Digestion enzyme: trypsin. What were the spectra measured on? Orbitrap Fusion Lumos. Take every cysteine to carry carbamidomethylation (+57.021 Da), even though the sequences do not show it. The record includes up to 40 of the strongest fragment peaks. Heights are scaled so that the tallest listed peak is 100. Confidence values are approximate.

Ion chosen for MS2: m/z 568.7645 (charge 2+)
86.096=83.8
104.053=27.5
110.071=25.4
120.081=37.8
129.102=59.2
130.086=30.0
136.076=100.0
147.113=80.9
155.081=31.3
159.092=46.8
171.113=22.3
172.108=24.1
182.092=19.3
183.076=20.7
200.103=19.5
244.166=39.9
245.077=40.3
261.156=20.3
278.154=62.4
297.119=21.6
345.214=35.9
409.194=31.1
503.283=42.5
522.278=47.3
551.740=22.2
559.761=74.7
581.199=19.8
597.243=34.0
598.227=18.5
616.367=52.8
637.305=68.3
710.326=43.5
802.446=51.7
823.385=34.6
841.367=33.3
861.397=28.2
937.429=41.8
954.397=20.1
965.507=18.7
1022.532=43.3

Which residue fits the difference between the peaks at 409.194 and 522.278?
Here the gap is 113.084, a match for leucine or isoleucine (L/I) with its residue mass of 113.084.

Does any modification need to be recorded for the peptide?
No, none.

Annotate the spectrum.
y1	147.11
y2	278.15
y3	409.19
y4	522.28
y5	637.31
y6	823.39
y7	937.43
b2	200.10
y1-H2O	129.10
y1-NH3	130.09
b2-H2O	182.09
b2-NH3	183.08
b3-NH3	297.12
b5-H2O	597.24
b5-NH3	598.23
b6-H2O	710.33
b7-H2O	841.37
a2	172.11
p-H2O^2	559.76
L/I immonium	86.10
M immonium	104.05
W immonium	159.09

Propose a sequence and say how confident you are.
QANWDLMMK
Posterior probability: 0.99
Further peaks fit a co-eluting peptide: IGYWLGTTPK, 2+, precursor 568.31. Ions: b2 171.11, y2 244.17, y3 345.21, y5 503.28, y6 616.37, y7 802.45, y8 965.51, y9 1022.53